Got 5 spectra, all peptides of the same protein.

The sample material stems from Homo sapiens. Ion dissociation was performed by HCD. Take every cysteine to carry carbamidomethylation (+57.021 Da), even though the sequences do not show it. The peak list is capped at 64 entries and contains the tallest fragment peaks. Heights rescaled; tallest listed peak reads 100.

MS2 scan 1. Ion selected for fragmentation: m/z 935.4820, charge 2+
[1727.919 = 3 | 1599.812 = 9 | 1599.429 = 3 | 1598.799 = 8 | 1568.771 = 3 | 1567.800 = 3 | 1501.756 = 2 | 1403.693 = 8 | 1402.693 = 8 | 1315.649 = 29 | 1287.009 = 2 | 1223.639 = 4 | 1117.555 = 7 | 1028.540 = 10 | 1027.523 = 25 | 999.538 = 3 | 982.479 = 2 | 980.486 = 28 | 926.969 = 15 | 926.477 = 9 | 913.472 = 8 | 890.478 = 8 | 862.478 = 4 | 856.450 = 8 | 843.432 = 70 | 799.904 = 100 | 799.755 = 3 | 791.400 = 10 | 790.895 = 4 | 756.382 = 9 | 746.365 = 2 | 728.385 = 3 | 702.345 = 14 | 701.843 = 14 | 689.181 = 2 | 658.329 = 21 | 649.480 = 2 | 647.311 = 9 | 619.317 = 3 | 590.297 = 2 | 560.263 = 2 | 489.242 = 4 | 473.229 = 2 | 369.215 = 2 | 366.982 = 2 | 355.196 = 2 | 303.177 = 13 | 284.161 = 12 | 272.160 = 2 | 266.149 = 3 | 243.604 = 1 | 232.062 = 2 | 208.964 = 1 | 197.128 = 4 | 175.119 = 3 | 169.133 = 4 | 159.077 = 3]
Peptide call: TGIPVSPTHHPVGTGEQR
ID confidence: 0.99
Fragment ions: {"y1": 175.119, "y2": 303.177, "y4": 489.242, "y5": 590.297, "y6": 647.311, "y7": 746.365, "y8": 843.432, "y9": 980.486, "y10": 1117.555, "y12": 1315.649, "y12(2+)": 658.329, "y13": 1402.693, "y13(2+)": 701.843, "y14": 1501.756, "y15": 1598.799, "y15(2+)": 799.904, "y16(2+)": 856.450, "b2": 159.077, "b3": 272.160, "b4": 369.215, "b9": 890.478, "b10": 1027.523, "b12": 1223.639, "b16": 1567.800, "y15-18(2+)": 790.895, "y15-17(2+)": 791.400, "a9": 862.478, "a10": 999.538, "parent-18(2+)": 926.477, "parent-17(2+)": 926.969, "internal-PV-28": 169.133, "internal-PV": 197.128, "internal-PVS-18": 266.149, "internal-PVS": 284.161, "internal-PVGT": 355.196, "internal-PTHH": 473.229, "internal-PVSPTH": 619.317, "y13(2+) iso1": 702.345, "y13 iso1": 1403.693, "y15 iso1": 1599.812}

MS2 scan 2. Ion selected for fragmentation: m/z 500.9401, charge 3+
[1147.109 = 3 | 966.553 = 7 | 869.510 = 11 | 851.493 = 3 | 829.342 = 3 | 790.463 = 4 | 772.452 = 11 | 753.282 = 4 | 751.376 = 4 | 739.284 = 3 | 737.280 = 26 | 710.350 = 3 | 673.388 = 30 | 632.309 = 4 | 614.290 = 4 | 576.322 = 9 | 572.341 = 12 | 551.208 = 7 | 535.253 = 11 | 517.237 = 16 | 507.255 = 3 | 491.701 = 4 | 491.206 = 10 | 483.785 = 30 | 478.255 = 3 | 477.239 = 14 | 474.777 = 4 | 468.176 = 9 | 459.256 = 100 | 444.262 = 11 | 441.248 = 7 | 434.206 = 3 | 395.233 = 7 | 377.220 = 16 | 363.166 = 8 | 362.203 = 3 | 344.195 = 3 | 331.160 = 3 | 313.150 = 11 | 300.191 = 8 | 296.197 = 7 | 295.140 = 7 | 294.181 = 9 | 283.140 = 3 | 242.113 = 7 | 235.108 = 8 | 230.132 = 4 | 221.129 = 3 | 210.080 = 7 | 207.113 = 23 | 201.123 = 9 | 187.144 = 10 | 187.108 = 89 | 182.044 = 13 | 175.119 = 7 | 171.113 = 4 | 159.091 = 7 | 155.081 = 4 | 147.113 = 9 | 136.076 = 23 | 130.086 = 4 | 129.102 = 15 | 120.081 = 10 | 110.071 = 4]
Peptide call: AYQATPPVTIPGSAK
ID confidence: 0.99
Fragment ions: {"y1": 147.113, "y4": 362.203, "y5": 459.256, "y5(2+)": 230.132, "y6": 572.341, "y7": 673.388, "y8": 772.452, "y9": 869.510, "y10": 966.553, "y10(2+)": 483.785, "b2": 235.108, "b3": 363.166, "b4": 434.206, "b5": 535.253, "b6": 632.309, "y1-18": 129.102, "y1-17": 130.086, "y2-17": 201.123, "y4-18": 344.195, "y5-18": 441.248, "y5-18(2+)": 221.129, "y9-18": 851.493, "y10-18(2+)": 474.777, "b5-18": 517.237, "b6-18": 614.290, "a2": 207.113, "a5": 507.255, "internal-PG": 155.081, "internal-PGS": 242.113, "internal-PPV": 294.181, "internal-PGSA": 313.150, "imm Y": 136.076}

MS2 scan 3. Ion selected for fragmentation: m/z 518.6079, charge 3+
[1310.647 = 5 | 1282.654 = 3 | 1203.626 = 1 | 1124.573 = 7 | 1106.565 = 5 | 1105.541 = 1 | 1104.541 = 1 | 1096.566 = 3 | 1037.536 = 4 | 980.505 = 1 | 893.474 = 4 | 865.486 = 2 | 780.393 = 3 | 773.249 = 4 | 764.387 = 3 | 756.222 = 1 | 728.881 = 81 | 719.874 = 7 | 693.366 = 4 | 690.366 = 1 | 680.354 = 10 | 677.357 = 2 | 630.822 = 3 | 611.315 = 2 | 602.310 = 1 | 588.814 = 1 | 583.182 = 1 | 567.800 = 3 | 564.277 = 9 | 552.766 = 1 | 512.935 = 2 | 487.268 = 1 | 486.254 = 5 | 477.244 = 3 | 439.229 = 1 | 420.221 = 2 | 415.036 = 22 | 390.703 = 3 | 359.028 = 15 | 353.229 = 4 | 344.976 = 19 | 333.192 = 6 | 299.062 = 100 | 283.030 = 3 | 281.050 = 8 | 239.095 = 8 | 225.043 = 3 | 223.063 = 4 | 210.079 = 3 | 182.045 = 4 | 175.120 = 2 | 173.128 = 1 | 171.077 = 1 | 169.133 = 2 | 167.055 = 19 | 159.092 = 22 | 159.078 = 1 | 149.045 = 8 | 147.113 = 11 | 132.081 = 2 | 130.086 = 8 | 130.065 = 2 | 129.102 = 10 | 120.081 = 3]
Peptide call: PPVRPNESLSGSWK
ID confidence: 0.99
Fragment ions: {"y1": 147.113, "y2": 333.192, "y3": 420.221, "y4": 477.244, "y5": 564.277, "y6": 677.357, "y7": 764.387, "y10": 1104.541, "y10(2+)": 552.766, "y11(2+)": 630.822, "y12(2+)": 680.354, "y13(2+)": 728.881, "y13(3+)": 486.254, "b8(2+)": 439.229, "b11(2+)": 567.800, "b12(2+)": 611.315, "y1-18": 129.102, "y1-17": 130.086, "y13-18(2+)": 719.874, "b12-18": 1203.626, "b12-18(2+)": 602.310, "parent-17(3+)": 512.935, "internal-PVR": 353.229, "internal-PVRPNE": 693.366, "imm W": 159.092, "y10 iso1": 1105.541}

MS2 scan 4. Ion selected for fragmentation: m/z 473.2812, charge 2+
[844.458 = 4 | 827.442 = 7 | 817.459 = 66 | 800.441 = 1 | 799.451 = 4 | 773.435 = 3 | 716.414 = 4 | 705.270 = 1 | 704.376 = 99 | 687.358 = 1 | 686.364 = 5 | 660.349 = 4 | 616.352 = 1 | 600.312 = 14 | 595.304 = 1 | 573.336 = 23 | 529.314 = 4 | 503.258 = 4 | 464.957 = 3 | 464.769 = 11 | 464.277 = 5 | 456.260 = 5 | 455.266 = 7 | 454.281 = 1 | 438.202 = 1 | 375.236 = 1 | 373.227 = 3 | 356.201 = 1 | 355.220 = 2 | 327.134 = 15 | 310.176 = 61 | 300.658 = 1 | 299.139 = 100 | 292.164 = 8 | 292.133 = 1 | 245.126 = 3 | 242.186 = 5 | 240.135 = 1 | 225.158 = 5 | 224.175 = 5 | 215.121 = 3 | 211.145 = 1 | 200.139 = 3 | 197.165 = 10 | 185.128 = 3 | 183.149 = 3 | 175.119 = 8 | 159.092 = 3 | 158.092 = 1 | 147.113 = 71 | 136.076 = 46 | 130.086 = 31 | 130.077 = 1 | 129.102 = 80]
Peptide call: KLMTPLSR
ID confidence: 0.99
Fragment ions: {"y1": 175.119, "y3": 375.236, "y5": 573.336, "y6": 704.376, "y7": 817.459, "b2": 242.186, "b3": 373.227, "y1-17": 158.092, "y2-17": 245.126, "y4-18": 454.281, "y4-17": 455.266, "y6-18": 686.364, "y7-18": 799.451, "y7-17": 800.441, "b2-18": 224.175, "b2-17": 225.158, "b3-18": 355.220, "b3-17": 356.201, "b4-18": 456.260, "parent-18(2+)": 464.277, "parent-17(2+)": 464.769}

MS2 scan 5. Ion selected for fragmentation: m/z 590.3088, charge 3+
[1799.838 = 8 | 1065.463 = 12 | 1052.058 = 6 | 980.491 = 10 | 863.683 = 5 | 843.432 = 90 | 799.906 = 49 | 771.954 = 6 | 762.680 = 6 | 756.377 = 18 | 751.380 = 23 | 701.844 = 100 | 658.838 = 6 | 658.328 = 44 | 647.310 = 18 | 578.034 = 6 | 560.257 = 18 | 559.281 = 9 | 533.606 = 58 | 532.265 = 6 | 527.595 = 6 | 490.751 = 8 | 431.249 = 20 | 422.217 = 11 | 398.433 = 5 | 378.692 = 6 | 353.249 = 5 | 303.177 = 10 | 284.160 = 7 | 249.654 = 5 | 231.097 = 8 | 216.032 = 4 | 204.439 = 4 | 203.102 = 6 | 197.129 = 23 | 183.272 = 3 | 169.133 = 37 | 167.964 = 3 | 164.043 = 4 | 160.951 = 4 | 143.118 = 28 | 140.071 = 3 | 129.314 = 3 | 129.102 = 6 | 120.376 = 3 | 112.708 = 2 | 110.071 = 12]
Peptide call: GIPVSPTHHPVGTGEQR
ID confidence: 0.99
Fragment ions: {"y2": 303.177, "y6": 647.310, "y8": 843.432, "y8(2+)": 422.217, "y9": 980.491, "y9(2+)": 490.751, "y10(2+)": 559.281, "y12(2+)": 658.328, "y13(2+)": 701.844, "y14(2+)": 751.380, "y15(2+)": 799.906, "y15(3+)": 533.606, "a2": 143.118, "internal-PV-28": 169.133, "internal-PV": 197.129, "internal-PVS": 284.160, "imm H": 110.071}

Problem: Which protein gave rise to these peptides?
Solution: Zinc finger protein 704 (ZNF704, Q6ZNC4).

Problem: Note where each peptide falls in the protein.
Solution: PPVRPNESLSGSWK (103-116), KLMTPLSR (286-293), AYQATPPVTIPGSAK (307-321), TGIPVSPTHHPVGTGEQR (341-358), GIPVSPTHHPVGTGEQR (342-358).

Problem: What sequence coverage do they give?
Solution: 13%, that is 55 of 412 residues.